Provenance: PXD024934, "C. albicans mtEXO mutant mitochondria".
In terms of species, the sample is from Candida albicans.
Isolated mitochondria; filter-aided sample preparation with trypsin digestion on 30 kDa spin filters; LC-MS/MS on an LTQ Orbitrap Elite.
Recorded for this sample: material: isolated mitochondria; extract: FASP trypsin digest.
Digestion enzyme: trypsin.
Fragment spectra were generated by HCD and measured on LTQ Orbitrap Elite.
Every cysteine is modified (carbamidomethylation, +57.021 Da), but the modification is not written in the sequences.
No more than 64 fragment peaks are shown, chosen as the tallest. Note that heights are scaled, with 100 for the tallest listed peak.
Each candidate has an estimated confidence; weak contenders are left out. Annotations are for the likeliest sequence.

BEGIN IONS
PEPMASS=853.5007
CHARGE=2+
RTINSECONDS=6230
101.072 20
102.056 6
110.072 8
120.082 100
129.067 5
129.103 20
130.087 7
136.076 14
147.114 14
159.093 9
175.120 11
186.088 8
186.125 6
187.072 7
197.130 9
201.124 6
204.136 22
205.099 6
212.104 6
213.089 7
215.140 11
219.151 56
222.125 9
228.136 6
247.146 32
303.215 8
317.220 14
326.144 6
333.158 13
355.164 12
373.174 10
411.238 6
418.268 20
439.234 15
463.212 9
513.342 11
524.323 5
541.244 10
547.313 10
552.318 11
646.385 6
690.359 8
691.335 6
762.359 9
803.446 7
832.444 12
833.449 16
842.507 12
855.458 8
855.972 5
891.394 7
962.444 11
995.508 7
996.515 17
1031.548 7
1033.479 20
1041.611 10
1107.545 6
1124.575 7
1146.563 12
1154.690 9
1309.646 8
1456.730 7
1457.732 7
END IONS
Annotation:
- y1, 147.114
- y3, 317.220
- y4, 418.268
- y8, 842.507
- y10, 1041.611
- y11, 1154.690
- b4, 439.234
- b5, 552.318
- y1-H2O, 129.103
- y1-NH3, 130.087
- a4, 411.238
- a5, 524.323
- imm Q, 101.072
Top candidate: LPNNLIAQPDIVTAVK
Certainty: probable
Monoisotopic mass: 1704.9774 Da
Explained intensity: 21%
Order taken from the database: L1-N4, A7-Q8, P9-V12, A14-V15